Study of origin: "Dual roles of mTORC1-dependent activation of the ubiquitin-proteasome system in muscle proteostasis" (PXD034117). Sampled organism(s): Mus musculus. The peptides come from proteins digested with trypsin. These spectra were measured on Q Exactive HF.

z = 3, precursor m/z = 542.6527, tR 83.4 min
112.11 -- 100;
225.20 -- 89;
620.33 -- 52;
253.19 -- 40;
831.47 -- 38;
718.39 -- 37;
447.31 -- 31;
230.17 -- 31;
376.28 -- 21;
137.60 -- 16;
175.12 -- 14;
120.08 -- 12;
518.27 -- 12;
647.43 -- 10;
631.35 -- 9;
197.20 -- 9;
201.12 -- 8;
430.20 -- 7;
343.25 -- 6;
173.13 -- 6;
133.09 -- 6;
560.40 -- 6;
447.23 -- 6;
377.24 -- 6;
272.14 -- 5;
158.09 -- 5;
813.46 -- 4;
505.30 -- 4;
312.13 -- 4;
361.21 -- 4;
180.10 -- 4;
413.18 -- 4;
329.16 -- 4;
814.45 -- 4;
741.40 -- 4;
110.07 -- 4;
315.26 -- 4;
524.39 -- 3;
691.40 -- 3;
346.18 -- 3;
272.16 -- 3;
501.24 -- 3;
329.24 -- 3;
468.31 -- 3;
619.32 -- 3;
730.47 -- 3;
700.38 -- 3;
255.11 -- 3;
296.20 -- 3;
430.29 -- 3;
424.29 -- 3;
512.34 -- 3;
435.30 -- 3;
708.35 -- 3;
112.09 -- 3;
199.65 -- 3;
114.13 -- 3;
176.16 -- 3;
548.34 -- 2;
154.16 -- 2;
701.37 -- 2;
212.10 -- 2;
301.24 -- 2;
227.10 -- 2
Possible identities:
#1 [TMT6plex]-FQDVLM[Oxidation]SLAK[TMT6plex] 0.99
Modified residues: a TMT 6/10/11-plex tag on the N-terminus, oxidation on M6 and a TMT 6/10/11-plex tag on K10 | Calculated monoisotopic mass: 1624.9264 Da | Intensity explained: 26% | Cleavages seen: 7 of 9 | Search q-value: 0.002 | Protein match: Talin-2 (Tln2, Q71LX4) | Protein's organism: Mus musculus | Order taken from the database: V4-M6
Ion assignments: 120.08 is Imm-F; 230.17 is cleaved tag; 272.16 is internal SLA; 376.28 is y1; 377.24 is b1; 430.29 is y2-NH3; 447.31 is y2; 505.30 is b2; 560.40 is y3; 620.33 is b3; 647.43 is y4; 730.47 is y5-CH4SO